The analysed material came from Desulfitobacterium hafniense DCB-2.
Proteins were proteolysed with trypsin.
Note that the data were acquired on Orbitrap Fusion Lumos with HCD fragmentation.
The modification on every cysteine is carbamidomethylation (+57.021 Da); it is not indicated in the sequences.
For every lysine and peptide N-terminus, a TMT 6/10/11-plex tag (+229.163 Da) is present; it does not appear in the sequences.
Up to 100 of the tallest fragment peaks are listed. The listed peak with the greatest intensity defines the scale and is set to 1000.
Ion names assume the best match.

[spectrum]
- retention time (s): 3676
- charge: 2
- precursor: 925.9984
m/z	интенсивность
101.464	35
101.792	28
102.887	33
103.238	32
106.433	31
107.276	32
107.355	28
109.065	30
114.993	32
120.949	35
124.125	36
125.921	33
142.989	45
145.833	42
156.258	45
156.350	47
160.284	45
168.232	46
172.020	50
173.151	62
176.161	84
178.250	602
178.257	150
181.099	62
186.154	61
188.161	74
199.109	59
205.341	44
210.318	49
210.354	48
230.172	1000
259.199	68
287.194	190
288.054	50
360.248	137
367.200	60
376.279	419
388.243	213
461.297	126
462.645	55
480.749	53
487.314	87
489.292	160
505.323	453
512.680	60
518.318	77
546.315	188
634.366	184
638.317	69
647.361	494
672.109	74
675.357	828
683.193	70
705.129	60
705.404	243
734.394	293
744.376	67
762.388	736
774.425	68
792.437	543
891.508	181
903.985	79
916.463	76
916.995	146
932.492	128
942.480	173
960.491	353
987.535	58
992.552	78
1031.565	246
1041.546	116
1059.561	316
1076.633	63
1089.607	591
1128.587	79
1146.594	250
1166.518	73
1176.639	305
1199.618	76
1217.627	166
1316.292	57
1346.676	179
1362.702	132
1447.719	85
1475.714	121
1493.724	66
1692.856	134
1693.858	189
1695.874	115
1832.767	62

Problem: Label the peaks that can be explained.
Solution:
- y1 +K, 376.279
- y2 +E, 505.323
- y3 +E, 634.366
- y4 +A, 705.404
- y5 +S, 792.437
- y6 +V, 891.508
- y7 +T, 992.552
- y8 +P, 1089.607
- y9 +S, 1176.639
- y11 +GE, 1362.702
- b1 +G, 287.194
- b2 +T, 388.243
- b3 +T, 489.292
- b4 +G, 546.315
- b5 +E, 675.357
- b6 +S, 762.388
- b8 +PT, 960.491
- b9 +V, 1059.561
- b10 +S, 1146.594
- b11 +A, 1217.627
- b12 +E, 1346.676
- b13 +E, 1475.714
- y2-H2O, 487.314
- y5-H2O, 774.425
- b6-H2O, 744.376
- b8-H2O, 942.480
- b9-H2O, 1041.546
- b10-H2O, 1128.587
- b11-H2O, 1199.618
- a1, 259.199
- a2, 360.248
- a3, 461.297
- a4, 518.318
- a5, 647.361
- a6, 734.394
- a8, 932.492
- a9, 1031.565
- a13, 1447.719
- p-H2O^2, 916.995
- PT-H2O internal, 181.099
- PT internal, 199.109
- tag ion, 230.172

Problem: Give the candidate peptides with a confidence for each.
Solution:
1. GTTGESPTVSAEEK 99%

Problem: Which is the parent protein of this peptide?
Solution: 4-hydroxy-tetrahydrodipicolinate synthase (dapA, B8FQY8), residues 44 to 57.

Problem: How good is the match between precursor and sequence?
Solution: Error +8.0 ppm vs. calculated m/z 925.9910.